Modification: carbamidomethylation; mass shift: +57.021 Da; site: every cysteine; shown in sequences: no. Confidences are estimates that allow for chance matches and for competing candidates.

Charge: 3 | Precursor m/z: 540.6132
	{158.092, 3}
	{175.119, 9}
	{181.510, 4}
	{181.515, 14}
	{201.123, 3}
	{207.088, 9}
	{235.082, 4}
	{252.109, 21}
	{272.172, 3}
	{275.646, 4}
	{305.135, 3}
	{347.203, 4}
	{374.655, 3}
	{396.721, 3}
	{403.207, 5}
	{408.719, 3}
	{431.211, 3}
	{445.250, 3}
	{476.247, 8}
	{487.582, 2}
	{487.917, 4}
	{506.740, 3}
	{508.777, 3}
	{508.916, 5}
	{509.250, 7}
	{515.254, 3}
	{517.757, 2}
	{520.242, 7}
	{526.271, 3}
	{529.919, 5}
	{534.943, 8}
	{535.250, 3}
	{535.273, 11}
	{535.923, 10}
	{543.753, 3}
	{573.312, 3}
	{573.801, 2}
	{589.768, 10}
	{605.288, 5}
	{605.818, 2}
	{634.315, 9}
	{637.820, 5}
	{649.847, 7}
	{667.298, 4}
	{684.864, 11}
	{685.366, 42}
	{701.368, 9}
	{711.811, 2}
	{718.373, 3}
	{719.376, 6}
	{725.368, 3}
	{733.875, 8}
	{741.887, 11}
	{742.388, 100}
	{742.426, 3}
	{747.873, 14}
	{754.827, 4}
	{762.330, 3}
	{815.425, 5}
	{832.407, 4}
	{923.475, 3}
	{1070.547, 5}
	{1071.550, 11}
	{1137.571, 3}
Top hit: HNAARPASPLEEATR, 99%
Modified residues: none | Chemical formula: C67H110N24O23 | Calculated monoisotopic mass: 1618.8176 Da | Error: +0.1 ppm | Share of listed intensity explained: 21% | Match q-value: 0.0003 | Taxon: Chlamydomonas reinhardtii | Order taken from the database: A3-R5, P6-A7, P9-L10, A13-T14
Annotation:
mz,ion
252.109,b2
684.864,y13++
741.887,y14++
175.119,y1
476.247,y4
815.425,y7
403.207,b8++
1070.547,y10
605.288,y5
347.203,y3
275.646,b5++
235.082,b2-NH3
158.092,y1-NH3
305.135,b3-H2O
718.373,b7

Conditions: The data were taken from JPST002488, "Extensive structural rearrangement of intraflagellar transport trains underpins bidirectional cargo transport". Material from Chlamydomonas reinhardtii was analysed. Deciliated cilia cross-linked in situ with 1 mM DSSO, acetone precipitated, reduced, alkylated, digested with trypsin/LysC, C18 desalted, fractionated by Superdex 30 size exclusion chromatography; Orbitrap Eclipse LC-MS with FAIMS at several compensation voltages. Sample conditions: strain: CC-4422 (dhc1b-3, mt+); genotype: dhc1b-3 temperature-sensitive dynein-2 heavy chain mutant; material: cilia; treatment: 34 °C for 10 hours, in situ DSSO cross-linking; medium: Tris-acetate-phosphate (TAP); extract: DSSO cross-linked peptides, size exclusion chromatography fraction; fraction: SEC B12. Protein cleavage by trypsin. Acquired on Orbitrap Eclipse.